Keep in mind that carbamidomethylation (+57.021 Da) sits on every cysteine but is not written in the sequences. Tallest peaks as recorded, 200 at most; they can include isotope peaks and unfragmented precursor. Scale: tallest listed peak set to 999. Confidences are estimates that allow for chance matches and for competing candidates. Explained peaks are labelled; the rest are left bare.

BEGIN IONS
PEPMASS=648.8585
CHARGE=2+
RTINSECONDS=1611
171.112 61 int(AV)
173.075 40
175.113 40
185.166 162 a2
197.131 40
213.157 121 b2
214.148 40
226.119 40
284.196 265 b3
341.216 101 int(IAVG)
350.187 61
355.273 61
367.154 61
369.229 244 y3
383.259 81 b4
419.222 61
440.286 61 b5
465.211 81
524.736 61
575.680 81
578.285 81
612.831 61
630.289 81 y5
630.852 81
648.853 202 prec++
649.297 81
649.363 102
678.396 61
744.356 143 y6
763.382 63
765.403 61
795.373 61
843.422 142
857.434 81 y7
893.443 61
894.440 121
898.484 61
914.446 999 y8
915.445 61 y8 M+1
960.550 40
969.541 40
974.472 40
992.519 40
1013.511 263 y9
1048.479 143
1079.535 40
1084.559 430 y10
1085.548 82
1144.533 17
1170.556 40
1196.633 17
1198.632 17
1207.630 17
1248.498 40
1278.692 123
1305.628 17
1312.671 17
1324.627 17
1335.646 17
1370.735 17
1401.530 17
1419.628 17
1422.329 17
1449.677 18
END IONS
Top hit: VIAVGINCTPPR
Confidence in the match: high, 99%
Other contenders: none in contention
Calculated monoisotopic mass: 1295.7020 Da | Mass error: +0.4 ppm | Share of listed intensity explained: 57% | Neutral mass: 1295.702 Da

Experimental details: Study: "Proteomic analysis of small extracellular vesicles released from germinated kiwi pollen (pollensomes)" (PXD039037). Sample: Actinidia chinensis. Enzymatic digestion was performed using trypsin. MS/MS acquired on TripleTOF 6600.